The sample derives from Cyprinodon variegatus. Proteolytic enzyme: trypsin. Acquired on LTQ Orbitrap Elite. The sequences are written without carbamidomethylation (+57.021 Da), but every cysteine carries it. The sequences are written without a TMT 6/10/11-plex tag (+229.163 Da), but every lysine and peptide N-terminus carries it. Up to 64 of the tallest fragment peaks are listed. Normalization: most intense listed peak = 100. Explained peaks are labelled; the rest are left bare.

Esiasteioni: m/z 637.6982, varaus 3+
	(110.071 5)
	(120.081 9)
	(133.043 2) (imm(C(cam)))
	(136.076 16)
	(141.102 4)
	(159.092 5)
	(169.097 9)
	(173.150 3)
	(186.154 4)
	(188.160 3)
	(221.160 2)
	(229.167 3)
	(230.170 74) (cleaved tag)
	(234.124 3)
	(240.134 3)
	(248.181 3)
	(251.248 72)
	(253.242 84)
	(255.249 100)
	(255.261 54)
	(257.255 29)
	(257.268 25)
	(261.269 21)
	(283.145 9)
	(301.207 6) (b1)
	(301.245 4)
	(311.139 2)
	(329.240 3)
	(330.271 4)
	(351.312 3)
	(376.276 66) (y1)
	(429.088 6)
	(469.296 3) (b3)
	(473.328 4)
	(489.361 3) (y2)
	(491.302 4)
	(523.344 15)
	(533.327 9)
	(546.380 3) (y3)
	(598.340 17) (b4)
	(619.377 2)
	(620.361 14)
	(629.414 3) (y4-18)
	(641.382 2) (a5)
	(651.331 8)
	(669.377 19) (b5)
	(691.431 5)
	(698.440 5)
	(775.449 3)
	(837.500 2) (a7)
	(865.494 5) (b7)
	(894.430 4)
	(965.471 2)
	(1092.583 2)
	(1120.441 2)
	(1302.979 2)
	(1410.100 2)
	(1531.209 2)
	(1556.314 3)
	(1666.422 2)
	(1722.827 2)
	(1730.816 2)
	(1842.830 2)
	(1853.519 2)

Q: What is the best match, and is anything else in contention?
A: APAEAPVPAACTGIK
Chance of being right: 99%

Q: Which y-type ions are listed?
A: y1, y2 and y3.

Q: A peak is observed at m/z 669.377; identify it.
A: The peak at m/z 669.377 belongs to b5, i.e. the first 5 residues (APAEA), charge 1+.

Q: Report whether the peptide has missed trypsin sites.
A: Missed sites: 0.